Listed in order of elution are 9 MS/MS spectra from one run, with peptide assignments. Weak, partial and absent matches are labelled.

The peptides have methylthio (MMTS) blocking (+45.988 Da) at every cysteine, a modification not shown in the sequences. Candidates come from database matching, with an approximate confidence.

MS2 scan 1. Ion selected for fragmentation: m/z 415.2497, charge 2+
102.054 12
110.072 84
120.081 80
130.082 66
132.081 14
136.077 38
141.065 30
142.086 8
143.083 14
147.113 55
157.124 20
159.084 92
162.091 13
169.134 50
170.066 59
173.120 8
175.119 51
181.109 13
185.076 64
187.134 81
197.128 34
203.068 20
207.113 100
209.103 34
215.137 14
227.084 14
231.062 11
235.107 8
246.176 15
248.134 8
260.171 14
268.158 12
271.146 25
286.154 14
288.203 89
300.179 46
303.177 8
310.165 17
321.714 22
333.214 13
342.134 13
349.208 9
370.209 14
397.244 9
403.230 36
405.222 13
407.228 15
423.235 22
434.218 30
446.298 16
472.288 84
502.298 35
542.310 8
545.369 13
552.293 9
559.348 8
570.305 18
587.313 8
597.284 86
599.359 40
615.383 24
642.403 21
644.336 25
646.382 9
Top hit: HATIFLK (60%)
Interpreted peaks: 147.11 y1, 209.10 b2, 423.24 b4, 570.31 b5, 405.22 b4-H2O, 552.29 b5-H2O, 181.11 a2, 542.31 a5, 110.07 imm H, 120.08 imm F

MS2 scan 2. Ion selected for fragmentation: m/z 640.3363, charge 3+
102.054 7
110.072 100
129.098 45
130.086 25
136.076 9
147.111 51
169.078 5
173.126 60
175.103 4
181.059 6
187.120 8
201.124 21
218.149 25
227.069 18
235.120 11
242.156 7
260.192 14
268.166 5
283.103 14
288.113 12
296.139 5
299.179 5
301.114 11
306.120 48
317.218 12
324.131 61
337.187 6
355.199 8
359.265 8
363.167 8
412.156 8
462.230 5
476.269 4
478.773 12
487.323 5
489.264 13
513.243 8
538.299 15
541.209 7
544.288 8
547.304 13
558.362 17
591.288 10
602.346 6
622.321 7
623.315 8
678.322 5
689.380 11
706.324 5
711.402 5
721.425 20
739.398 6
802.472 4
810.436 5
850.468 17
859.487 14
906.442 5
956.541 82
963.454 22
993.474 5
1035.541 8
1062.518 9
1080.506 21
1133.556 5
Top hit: none found
Seems to contain ions of: GEHPGLSIGDVAK/2 at m/z 640.34, with 147.11 y1, 218.15 y2, 317.22 y3, 324.13 b3, 489.26 y5, 591.29 b6, 678.32 b7, 689.38 y7, 802.47 y8, 859.49 y9, 956.54 y10, 963.45 b10, 1062.52 b11, 1133.56 b12

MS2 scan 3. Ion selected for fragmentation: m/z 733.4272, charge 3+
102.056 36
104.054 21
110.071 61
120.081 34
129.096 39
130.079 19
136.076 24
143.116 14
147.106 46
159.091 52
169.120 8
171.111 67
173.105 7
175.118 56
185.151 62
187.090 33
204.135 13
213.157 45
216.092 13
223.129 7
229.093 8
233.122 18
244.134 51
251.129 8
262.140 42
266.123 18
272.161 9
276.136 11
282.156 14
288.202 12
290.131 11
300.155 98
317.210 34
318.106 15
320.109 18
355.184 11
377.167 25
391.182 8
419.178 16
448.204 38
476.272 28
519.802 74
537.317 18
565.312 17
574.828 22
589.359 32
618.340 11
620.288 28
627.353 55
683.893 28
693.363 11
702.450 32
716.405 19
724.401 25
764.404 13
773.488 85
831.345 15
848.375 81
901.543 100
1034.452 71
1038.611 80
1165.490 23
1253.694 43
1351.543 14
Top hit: none found
Seems to contain ions of: LGEMWNNTAADDK/2 at m/z 732.82, with 171.11 b2, 262.14 y2, 300.16 b3, 377.17 y3, 448.20 y4, 620.29 y6, 848.38 y8, 1034.45 y9, 1165.49 y10

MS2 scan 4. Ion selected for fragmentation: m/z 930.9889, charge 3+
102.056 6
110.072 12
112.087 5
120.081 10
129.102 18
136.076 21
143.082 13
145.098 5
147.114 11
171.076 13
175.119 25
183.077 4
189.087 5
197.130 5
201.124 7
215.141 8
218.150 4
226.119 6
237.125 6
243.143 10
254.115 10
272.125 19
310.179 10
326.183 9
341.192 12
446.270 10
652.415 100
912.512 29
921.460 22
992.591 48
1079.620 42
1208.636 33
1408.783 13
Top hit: unidentified

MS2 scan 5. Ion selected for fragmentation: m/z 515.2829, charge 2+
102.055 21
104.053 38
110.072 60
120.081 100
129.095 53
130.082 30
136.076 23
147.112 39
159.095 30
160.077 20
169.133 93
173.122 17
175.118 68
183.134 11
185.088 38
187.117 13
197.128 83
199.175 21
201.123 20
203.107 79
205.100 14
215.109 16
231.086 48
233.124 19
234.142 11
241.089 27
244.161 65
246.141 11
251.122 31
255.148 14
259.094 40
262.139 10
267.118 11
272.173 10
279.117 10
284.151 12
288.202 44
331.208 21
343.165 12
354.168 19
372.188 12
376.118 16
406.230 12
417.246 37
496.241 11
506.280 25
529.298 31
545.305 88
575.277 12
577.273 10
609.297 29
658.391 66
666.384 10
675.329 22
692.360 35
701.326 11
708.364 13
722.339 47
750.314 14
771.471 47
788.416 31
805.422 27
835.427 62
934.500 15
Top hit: EELLQEIR (95%)
Precursor error: +1.0 ppm
Bond coverage: 6 of 7
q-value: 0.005
Interpreted peaks: 175.12 y1, 288.20 y2, 417.25 y3, 545.31 y4, 658.39 y5, 771.47 y6, 259.09 b2, 354.17 b3-H2O, 102.06 a1, 506.28 precursor-H2O²⁺

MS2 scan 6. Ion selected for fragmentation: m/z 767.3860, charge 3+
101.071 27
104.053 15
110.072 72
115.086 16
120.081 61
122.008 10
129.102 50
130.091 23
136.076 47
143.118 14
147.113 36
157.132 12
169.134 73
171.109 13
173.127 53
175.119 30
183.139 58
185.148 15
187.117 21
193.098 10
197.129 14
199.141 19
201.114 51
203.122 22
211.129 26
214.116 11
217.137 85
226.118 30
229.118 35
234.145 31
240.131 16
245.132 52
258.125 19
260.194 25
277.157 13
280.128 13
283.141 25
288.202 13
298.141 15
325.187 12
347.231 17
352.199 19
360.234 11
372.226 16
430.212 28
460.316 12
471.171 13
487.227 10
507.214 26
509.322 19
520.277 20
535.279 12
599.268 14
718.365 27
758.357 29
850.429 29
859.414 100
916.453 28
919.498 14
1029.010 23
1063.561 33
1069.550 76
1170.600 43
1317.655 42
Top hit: IMVEEGPQVFTPLPEEDKNK (90%)
Precursor error: -1.9 ppm
Bond coverage: 5 of 19
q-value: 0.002
Interpreted peaks: 147.11 y1, 859.41 y7, 430.21 y7²⁺, 1069.55 y9, 535.28 y9²⁺, 1170.60 y10, 245.13 b2, 129.10 y1-H2O, 372.23 y3-NH3, 217.14 a2, 283.14 internal GPQ, 325.19 internal PQV, 471.17 internal PEED, 599.27 internal PEEDK, 101.07 imm Q, 104.05 imm M, 120.08 imm F

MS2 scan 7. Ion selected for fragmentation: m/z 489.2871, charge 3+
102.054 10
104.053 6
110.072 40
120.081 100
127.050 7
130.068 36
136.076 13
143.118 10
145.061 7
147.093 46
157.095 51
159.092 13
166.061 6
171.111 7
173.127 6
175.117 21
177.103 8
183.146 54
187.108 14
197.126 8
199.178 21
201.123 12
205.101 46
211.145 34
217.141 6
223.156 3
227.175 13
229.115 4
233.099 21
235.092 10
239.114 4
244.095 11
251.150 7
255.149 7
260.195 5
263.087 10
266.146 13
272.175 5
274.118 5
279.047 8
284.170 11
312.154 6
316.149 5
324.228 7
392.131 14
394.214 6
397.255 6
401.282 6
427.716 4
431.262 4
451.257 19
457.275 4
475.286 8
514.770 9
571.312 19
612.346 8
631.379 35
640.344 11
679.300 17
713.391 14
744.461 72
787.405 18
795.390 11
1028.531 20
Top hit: unassigned
Seems to contain ions of: IPLLSDLTHQISK/3 at m/z 488.95, with 211.15 b2, 324.23 b3, 475.29 y4, 612.35 y5, 713.39 y6, 1028.53 y9

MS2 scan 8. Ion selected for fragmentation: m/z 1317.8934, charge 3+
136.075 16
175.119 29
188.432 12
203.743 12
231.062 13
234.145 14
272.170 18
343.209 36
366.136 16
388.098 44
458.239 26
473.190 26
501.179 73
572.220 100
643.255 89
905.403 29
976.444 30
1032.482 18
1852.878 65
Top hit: no peptide assigned

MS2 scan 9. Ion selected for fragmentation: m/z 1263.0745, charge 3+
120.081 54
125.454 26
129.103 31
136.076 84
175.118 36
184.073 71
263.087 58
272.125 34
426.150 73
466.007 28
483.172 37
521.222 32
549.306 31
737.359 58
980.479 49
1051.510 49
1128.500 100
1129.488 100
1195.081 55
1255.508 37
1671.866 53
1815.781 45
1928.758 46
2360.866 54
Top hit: unidentified

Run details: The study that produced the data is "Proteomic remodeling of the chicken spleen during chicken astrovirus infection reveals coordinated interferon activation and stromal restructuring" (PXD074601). The sample was obtained from Gallus gallus. Sample conditions: strain: specific-pathogen-free White Leghorn; material: spleen; time: 4 days post-infection. Peptides were produced with trypsin as the protease. Acquired on Q Exactive.